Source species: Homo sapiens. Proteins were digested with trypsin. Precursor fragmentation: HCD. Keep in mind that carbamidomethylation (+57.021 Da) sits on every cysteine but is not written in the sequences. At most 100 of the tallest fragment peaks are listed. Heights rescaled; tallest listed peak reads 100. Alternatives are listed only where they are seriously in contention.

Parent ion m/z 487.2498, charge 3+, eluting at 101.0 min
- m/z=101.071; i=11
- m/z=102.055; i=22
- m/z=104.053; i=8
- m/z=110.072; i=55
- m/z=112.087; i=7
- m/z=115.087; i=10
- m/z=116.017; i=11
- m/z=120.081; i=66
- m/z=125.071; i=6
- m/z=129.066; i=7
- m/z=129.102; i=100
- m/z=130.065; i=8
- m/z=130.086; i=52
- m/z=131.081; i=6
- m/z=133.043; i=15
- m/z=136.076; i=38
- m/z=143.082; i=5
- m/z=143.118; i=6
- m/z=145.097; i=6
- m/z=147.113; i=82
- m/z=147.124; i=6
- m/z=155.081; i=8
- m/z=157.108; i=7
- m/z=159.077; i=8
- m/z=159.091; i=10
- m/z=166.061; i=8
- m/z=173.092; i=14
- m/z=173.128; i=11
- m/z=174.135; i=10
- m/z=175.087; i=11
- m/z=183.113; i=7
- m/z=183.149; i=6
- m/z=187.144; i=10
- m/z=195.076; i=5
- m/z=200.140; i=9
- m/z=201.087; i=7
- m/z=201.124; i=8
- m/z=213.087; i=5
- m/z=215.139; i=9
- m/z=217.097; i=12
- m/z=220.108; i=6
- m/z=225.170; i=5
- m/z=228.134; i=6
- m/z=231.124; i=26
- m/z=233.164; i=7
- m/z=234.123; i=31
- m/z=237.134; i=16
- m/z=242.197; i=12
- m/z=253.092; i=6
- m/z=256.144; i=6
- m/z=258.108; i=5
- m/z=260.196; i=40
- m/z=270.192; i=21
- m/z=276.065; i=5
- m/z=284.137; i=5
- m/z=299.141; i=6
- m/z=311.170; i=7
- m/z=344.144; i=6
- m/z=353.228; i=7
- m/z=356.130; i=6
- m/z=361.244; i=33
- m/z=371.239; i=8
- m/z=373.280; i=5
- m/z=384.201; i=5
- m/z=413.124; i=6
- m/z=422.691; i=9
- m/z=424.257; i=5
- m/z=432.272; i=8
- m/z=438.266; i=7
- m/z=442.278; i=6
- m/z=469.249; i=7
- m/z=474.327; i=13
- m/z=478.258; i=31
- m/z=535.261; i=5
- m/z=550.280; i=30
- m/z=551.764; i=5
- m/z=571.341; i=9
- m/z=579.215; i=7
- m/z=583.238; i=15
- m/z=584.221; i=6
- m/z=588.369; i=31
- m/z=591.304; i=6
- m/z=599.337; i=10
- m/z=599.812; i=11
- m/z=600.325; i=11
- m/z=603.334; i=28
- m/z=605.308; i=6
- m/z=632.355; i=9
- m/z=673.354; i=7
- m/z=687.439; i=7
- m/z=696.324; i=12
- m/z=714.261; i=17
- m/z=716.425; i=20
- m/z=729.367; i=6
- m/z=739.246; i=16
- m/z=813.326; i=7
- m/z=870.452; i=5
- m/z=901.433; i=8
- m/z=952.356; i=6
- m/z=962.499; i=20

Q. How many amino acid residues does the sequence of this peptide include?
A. A total of 12 residues.

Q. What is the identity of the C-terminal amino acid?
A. Lysine [K].

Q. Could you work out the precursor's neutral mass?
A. 1458.728 Da, the result of (m/z minus 1.00728) times 3.

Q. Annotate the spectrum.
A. 110.072 [immonium H], 120.081 [immonium F], 129.102 [y1-H2O], 130.086 [y1-NH3], 133.043 [immonium C(cam)], 147.113 [y1], 234.123 [a2], 260.196 [y2], 361.244 [y3], 384.201 [int. FVH], 413.124 [int. HDC], 474.327 [y4], 550.280 [y9^2+], 571.341 [y5-NH3], 588.369 [y5], 591.304 [y10-NH3^2+], 599.812 [y10^2+], 673.354 [y11^2+], 687.439 [y6], 962.499 [y8]

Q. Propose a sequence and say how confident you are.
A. NFVHDCVNITIK (0.99)

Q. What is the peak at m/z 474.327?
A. m/z 474.327 is assigned as y4, that is, the last 4 residues (ITIK), charge 1+.

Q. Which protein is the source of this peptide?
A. Major prion protein (PRNP, P04156), residues 174 to 185.

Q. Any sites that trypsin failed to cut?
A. None.

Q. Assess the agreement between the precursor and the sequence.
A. We calculate m/z 487.2503, so the error is -0.9 ppm.